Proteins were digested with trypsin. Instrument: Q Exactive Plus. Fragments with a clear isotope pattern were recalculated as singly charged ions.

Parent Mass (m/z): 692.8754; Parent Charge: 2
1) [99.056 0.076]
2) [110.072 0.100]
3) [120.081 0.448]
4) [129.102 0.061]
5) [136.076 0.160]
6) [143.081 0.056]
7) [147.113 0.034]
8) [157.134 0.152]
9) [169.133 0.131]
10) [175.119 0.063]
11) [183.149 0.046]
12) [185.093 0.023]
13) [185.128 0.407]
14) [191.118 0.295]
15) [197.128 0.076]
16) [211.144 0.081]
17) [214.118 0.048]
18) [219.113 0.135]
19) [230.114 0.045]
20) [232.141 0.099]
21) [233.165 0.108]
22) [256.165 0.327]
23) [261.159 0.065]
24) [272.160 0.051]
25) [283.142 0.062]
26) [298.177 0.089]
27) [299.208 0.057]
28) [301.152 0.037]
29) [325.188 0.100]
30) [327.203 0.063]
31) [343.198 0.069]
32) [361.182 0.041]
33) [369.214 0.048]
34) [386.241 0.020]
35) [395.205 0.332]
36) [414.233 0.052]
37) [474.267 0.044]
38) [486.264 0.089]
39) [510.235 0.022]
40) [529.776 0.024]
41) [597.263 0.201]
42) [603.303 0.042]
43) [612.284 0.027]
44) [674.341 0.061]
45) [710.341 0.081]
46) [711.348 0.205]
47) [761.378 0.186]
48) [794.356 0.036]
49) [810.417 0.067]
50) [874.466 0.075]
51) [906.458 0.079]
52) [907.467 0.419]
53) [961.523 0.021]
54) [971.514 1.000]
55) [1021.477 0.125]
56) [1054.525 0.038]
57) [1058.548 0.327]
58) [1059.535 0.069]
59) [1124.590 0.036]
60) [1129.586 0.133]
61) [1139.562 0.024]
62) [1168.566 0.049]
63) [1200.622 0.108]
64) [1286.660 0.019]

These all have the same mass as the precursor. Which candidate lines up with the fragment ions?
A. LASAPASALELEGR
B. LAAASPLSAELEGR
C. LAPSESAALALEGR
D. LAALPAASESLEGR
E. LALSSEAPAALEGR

Result: B, LAAASPLSAELEGR. Matching b and y ions: 10 for A, 18 for B, 7 for C, 8 for D and 6 for E.

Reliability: 99%
Ions assigned: int(AA) (143.081) | a2 (157.134) | y1 (175.119) | int(PL-CO) (183.149) | int(SP) (185.093) | b2 (185.128) | int(PL) (211.144) | int(AAA) (214.118) | int(AAS) (230.114) | y2 (232.141) | b3 (256.165) | int(LSA) (272.160) | int(SPL) (298.177) | a4 (299.208) | int(AAAS) (301.152) | b4 (327.203) | y3 (361.182) | int(ASPL) (369.214) | a5 (386.241) | b5 (414.233) | y4 (474.267) | y9 2+ (486.264) | y10 2+ (529.776) | y5 (603.303) | y6 (674.341) | y7 (761.378) | y8 (874.466) | y9 (971.514) | y10 (1058.548) | y11 (1129.586) | y12 (1200.622)